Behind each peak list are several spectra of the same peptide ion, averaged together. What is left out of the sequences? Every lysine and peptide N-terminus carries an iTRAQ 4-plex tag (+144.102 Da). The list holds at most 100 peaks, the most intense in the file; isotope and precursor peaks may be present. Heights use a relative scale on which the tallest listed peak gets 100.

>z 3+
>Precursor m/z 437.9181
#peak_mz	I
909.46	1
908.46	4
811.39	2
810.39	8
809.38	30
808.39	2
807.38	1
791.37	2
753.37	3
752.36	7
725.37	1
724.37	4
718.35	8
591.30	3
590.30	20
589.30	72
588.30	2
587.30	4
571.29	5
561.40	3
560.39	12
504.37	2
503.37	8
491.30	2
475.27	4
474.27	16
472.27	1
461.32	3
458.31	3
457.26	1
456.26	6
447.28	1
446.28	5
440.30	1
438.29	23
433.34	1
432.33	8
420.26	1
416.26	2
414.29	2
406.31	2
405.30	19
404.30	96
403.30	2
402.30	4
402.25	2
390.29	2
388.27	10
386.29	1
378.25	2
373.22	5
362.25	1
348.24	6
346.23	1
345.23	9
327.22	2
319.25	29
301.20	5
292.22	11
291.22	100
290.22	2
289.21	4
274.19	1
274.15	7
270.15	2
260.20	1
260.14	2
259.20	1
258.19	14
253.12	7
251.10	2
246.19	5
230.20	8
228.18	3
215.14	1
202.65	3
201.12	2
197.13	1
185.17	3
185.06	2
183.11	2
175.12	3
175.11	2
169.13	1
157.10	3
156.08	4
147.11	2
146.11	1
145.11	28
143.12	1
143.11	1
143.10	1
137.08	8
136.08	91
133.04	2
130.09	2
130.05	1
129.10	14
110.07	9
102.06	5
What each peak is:
291.22	y1
404.30	y2
202.65	y2^2
503.37	y3
560.39	y4
258.19	b1
345.23	b2
474.27	b3
589.30	b4
752.36	b5
809.38	b6
908.46	b7
274.19	y1-NH3
386.29	y2-H2O
327.22	b2-H2O
456.26	b3-H2O
571.29	b4-H2O
791.37	b6-H2O
230.20	a1
446.28	a3
724.37	a5
129.10	internal-GV-CO
157.10	internal-GV
102.06	immonium E
136.08	immonium Y
145.11	tag ion
137.08	immonium Y 13C
146.11	tag ion 13C
259.20	b1 13C
292.22	y1 13C
346.23	b2 13C
405.30	y2 13C
406.31	y2 13C2
447.28	a3 13C
457.26	b3-H2O 13C
475.27	b3 13C
504.37	y3 13C
561.40	y4 13C
590.30	b4 13C
591.30	b4 13C2
725.37	a5 13C
753.37	b5 13C
810.39	b6 13C
811.39	b6 13C2
909.46	b7 13C
Interpretation: LSEDYGVLK
Probability: 99%
Alternatives: -
Molecular formula: C54[13C]6H98N12[15N]2O18; Calculated monoisotopic mass: 1310.7326 Da; Intensity explained: 76%; Cleavages seen: 8 of 8

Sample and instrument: This sample is of Plasmodium falciparum origin. Fragmentation method: HCD.